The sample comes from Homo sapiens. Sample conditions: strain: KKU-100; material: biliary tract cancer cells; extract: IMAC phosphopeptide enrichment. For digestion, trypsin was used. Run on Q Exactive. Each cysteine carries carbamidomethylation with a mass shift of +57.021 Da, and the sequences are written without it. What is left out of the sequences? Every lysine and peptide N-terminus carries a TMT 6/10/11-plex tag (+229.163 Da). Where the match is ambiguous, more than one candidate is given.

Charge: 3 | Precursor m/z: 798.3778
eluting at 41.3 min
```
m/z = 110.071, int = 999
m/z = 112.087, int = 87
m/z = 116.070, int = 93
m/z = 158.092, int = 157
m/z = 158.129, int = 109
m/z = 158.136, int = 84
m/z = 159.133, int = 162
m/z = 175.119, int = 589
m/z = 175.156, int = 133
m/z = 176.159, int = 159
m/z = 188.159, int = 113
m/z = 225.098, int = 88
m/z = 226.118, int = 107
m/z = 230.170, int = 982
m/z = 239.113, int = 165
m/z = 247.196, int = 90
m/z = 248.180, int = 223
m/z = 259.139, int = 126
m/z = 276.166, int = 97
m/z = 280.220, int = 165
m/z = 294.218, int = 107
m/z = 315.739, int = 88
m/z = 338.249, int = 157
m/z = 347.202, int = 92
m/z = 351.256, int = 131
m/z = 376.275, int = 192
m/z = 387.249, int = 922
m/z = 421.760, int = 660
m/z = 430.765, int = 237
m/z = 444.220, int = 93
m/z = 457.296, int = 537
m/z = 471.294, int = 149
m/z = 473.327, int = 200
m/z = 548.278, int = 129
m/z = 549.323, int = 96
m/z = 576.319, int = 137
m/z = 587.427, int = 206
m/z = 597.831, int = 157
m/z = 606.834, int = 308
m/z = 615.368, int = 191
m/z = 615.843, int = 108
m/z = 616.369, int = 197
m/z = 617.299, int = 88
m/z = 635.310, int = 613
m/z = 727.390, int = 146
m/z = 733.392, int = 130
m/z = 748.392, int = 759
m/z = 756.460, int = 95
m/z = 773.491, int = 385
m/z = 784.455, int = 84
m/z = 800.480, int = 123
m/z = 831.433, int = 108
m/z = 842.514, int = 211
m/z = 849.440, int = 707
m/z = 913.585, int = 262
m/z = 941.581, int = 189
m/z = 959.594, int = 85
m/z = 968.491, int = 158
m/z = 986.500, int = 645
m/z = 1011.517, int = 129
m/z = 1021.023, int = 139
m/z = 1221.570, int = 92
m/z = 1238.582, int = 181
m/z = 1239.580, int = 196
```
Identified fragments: y1 +R 175.119 | y2 +T 276.166 | y3 +A 347.202 | y5 +SN 548.278 | y6 +S 635.310 | y7 +L 748.392 | y8 +T 849.440 | y9 +H 986.500 | b1 +K 587.427 | b1(2+) 294.218 | b3 +AD 773.491 | b3(2+) 387.249 | y1-NH3 158.092 | y2-NH3 259.139 | y4-NH3 444.220 | y6-H2O 617.299 | y8-H2O 831.433 | y9-H2O 968.491 | b3-NH3 756.460 | b4-H3PO4 842.514 | b4-H3PO4(2+) 421.760 | b5-H3PO4 941.581 | b5-H3PO4(2+) 471.294 | int(HT) 239.113 | immonium H 110.071 | immonium R-NH3 112.087 | intact tag 230.170
Plausible peptides:
1. KADS[+79.9663]VSS[+79.9663]NHTLSSNATR: 60%
2. KADS[+79.9663]VS[+79.9663]SNHTLSSNATR: 25%
3. KADSVS[+79.9663]S[+79.9663]NHTLSSNATR: 15%
Neutral mass: 2392.112 Da